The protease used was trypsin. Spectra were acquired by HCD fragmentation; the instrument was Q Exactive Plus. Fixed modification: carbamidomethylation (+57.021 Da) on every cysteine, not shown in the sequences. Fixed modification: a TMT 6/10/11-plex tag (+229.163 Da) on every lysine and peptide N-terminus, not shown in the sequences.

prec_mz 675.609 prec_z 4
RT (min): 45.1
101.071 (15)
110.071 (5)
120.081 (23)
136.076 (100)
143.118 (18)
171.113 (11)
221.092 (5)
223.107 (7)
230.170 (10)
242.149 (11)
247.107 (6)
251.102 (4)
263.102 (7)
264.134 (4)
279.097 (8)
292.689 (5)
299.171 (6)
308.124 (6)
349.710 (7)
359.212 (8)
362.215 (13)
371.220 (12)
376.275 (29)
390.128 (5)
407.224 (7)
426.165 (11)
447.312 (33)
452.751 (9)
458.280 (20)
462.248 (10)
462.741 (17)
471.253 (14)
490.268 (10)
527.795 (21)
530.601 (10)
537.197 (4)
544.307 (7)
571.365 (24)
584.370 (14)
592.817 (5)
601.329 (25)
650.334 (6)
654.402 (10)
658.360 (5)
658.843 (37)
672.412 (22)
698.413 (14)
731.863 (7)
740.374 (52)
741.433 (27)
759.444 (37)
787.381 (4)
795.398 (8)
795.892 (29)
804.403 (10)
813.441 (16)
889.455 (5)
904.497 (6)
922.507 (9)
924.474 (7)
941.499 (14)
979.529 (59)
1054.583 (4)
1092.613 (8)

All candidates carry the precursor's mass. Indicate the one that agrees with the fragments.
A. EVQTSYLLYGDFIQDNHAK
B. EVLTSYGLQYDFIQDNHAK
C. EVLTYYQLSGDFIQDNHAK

Pick B, EVLTSYGLQYDFIQDNHAK. b and y ion matches: 16 for A, 25 for B and 18 for C.

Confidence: 99%
Interpreted peaks:
* 376.275 = y1
* 447.312 = y2
* 584.370 = y3
* 292.689 = y3^2
* 698.413 = y4
* 349.710 = y4^2
* 813.441 = y5
* 407.224 = y5^2
* 941.499 = y6
* 471.253 = y6^2
* 1054.583 = y7
* 527.795 = y7^2
* 601.329 = y8^2
* 658.843 = y9^2
* 740.374 = y10^2
* 804.403 = y11^2
* 889.455 = y13^2
* 359.212 = b1
* 458.280 = b2
* 571.365 = b3
* 672.412 = b4
* 759.444 = b5
* 922.507 = b6
* 979.529 = b7
* 1092.613 = b8
* 924.474 = y6-NH3
* 462.248 = y6-H2O^2
* 462.741 = y6-NH3^2
* 592.817 = y8-NH3^2
* 650.334 = y9-NH3^2
* 731.863 = y10-NH3^2
* 795.398 = y11-H2O^2
* 795.892 = y11-NH3^2
* 654.402 = b4-H2O
* 741.433 = b5-H2O
* 904.497 = b6-H2O
* 143.118 = internal GL-CO
* 171.113 = internal GL
* 221.092 = internal YG
* 223.107 = internal SY-CO
* 242.149 = internal LQ
* 251.102 = internal SY
* 263.102 = internal DF
* 279.097 = internal YD
* 299.171 = internal GLQ
* 308.124 = internal SYG
* 426.165 = internal YDF
* 101.071 = Q immonium
* 110.071 = H immonium
* 120.081 = F immonium
* 136.076 = Y immonium
* 230.170 = tag ion